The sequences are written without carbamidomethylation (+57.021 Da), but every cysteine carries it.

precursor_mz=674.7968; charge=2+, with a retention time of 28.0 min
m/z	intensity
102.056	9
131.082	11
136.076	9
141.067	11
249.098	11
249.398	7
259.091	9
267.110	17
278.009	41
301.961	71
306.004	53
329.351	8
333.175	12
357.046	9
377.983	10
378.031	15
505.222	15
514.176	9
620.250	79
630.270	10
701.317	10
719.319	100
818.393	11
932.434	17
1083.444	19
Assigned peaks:
- 102.056: immonium E
- 131.082: a2
- 141.067: b2-H2O
- 259.091: internal EE
- 333.175: y3
- 505.222: y5
- 514.176: b5-NH3
- 620.250: y6
- 630.270: b6
- 701.317: y7-H2O
- 719.319: y7
- 818.393: y8
- 932.434: y9
Candidate: ASEENVVN[Deamidated]GDGEK
Match confidence: 99%
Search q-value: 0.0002

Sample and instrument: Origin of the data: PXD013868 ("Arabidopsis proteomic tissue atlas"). The sample derives from Arabidopsis thaliana. Recorded for this sample: strain: Columbia-0; genotype: wild type. enzyme=trypsin. Instrument: Q Exactive HF (fragmentation by HCD).